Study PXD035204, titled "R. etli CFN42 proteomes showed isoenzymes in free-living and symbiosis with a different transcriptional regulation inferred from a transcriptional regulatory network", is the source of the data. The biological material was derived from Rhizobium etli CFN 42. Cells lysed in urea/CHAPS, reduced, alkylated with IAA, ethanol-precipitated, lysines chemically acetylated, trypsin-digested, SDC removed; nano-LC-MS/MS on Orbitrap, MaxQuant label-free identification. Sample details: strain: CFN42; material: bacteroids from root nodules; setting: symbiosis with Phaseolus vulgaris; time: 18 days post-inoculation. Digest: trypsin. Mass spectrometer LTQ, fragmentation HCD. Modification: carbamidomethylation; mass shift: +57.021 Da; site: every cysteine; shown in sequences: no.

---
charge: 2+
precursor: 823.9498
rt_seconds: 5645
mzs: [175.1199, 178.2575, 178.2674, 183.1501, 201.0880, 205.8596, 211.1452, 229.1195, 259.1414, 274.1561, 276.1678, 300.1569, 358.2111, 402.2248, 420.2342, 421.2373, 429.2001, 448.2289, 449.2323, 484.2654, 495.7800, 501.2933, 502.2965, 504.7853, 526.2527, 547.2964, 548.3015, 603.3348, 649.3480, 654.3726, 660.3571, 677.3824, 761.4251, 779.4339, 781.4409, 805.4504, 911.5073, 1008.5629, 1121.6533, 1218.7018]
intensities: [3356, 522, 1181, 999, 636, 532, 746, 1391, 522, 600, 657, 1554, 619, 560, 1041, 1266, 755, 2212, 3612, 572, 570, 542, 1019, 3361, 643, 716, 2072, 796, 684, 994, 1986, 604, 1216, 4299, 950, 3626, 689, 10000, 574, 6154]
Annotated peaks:
175.1199 y1
276.1678 y2
484.2654 y4
654.3726 y6
911.5073 y9
1008.5629 y10
504.7853 y10^2
1121.6533 y11
1218.7018 y12
229.1195 b2
300.1569 b3
429.2001 b4
526.2527 b5
259.1414 y2-NH3
495.7800 y10-H2O^2
183.1501 internal-PL-CO
201.0880 internal-AE
211.1452 internal-PL
Peptide call: LDAEPLPGTVGIAHTR [99%]
PTMs: none
Theoretical neutral mass: 1645.8788 Da
Precursor mass error: +3.8 ppm
Intensity explained: 53%
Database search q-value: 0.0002
Protein match: Glutamine--fructose-6-phosphate aminotransferase [isomerizing] (glmS1, Q2K8G1)
Residues: 58-73
Taxon: Rhizobium etli